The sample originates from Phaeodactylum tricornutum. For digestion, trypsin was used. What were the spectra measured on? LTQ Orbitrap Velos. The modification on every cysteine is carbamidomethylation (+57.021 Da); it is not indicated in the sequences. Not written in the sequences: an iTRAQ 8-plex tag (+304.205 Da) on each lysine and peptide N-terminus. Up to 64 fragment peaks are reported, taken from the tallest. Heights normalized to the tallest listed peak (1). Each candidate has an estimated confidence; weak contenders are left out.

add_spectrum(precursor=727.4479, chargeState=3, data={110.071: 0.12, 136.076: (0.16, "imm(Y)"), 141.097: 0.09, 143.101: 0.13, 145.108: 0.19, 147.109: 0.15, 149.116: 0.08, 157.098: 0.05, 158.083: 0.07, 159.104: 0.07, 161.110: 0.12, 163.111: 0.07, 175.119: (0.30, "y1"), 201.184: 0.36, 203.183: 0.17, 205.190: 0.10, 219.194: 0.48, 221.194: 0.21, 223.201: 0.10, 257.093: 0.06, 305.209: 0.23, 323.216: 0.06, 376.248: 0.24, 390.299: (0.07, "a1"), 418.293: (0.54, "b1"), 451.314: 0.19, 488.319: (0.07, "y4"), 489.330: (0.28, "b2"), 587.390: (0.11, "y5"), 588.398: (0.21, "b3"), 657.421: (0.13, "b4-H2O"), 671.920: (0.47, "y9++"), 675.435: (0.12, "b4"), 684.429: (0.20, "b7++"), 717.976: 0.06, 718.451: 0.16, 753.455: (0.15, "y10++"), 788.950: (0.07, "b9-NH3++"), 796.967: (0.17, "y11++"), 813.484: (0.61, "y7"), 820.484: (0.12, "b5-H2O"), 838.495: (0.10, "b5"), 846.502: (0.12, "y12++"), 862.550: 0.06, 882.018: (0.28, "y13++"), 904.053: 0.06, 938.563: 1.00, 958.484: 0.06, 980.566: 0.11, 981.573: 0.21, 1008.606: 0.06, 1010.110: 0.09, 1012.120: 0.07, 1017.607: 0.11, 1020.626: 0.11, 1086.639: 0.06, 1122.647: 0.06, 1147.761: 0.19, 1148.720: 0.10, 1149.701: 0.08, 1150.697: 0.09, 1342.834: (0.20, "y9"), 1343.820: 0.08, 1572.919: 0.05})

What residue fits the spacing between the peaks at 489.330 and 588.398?
Gap: 99.068 | Match: valine (V) | Residue mass: 99.068

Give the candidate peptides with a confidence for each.
LAVSYPKPEVIVTR
Estimated confidence: 0.99

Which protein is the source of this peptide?
Uncharacterized protein (PTTT1_LOCUS32869, A0A8J9TRA0), residues 123 to 136.